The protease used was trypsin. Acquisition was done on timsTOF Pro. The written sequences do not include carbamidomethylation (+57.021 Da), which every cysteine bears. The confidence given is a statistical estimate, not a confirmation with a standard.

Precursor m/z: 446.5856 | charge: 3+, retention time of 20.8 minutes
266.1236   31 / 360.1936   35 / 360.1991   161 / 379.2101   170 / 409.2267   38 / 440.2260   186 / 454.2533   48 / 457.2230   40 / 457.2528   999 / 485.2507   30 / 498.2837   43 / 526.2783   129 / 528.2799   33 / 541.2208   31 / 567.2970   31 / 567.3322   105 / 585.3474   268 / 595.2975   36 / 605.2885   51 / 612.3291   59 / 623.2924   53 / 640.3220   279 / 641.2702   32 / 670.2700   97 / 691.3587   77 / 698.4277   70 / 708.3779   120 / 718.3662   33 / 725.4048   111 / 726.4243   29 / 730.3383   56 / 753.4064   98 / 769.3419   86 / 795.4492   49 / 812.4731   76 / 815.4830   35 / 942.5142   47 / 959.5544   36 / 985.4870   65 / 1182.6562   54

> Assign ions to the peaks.
266.1236 b2; 360.1991 y3; 379.2101 b3; 440.2260 y4-NH3; 457.2528 y4; 498.2837 a4; 526.2783 b4; 585.3474 y5; 612.3291 a5; 623.2924 b5-NH3; 640.3220 b5; 698.4277 y6; 753.4064 b6; 795.4492 y7-NH3; 812.4731 y7; 942.5142 y8-NH3

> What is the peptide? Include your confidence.
HQLFNLKPGQR
Confidence in the match: 99%
Other candidates: none in contention